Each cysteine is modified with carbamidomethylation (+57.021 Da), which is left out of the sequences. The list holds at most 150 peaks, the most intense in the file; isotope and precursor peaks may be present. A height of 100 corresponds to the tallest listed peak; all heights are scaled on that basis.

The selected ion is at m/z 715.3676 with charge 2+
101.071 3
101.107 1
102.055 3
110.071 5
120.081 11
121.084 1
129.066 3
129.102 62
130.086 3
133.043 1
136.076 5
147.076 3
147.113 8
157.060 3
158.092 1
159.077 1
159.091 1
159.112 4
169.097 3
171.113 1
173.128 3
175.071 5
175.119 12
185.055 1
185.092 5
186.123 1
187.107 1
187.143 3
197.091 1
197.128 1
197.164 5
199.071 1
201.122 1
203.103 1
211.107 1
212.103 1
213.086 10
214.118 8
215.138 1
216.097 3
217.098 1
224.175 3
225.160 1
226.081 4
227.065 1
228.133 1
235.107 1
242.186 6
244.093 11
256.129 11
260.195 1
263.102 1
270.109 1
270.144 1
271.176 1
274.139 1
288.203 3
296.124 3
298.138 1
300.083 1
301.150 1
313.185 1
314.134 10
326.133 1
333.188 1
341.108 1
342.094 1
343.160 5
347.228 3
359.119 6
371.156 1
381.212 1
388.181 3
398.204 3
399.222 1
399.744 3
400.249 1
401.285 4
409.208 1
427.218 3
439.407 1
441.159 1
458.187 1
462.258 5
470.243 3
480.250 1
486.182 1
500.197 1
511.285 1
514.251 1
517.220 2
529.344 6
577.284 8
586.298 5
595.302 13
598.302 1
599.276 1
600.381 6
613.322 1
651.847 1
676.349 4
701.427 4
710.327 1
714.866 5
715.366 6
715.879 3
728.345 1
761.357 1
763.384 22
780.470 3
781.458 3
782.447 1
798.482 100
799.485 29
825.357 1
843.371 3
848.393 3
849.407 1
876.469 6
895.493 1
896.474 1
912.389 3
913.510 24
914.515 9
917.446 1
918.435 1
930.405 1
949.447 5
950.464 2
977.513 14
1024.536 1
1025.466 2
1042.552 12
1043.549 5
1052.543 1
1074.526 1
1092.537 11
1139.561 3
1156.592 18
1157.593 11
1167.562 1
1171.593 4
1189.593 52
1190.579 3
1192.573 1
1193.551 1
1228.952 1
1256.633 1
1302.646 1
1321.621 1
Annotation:
101.071	immonium Q
102.055	immonium E
147.076	a2
157.060	b2-H2O
158.092	y1-NH3
175.071	b2
175.119	y1
256.129	b3-H2O
270.144	int. PTA
271.176	y2-NH3
274.139	b3
288.203	y2
296.124	int. DPT-H2O
301.150	int. SVN
313.185	int. AQL
314.134	int. DPT
341.108	int. NED-H2O
343.160	int. VNE
359.119	int. NED
371.156	b4-NH3
388.181	b4
398.204	int. PTAQ
399.744	y7^2
400.249	y7^2 M+1
401.285	y3
458.187	int. VNED
500.197	b5-NH3
511.285	int. PTAQL
517.220	b5
529.344	y4
600.381	y5
701.427	y6
715.366	precursor^2
780.470	y7-H2O
781.458	y7-NH3
798.482	y7
799.485	y7 M+1
895.493	y8-H2O
896.474	y8-NH3
913.510	y8
914.515	y8 M+1
1024.536	y9-H2O
1042.552	y9
1043.549	y9 M+1
1139.561	y10-NH3
1156.592	y10
1157.593	y10 M+1
Possible sequences:
1) SSVNEDPTAQLIR (99%)
Modified residues: none | Formula: C59H100N18O23 | Calculated monoisotopic mass: 1428.7209 Da | Mass error: -0.2 ppm | Explained intensity: 45% | Cleavages seen: 11 of 12 | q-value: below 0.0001 | Protein match: Kinesin motor domain-containing protein (MEDL_16488, A0A8S3R416) | Species: Mytilus edulis | Order not fixed by the main ion series: none

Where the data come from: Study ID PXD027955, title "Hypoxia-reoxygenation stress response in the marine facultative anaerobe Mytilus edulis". This one is from Mytilus edulis. Protease for the digest: trypsin. Spectra were acquired on Q Exactive.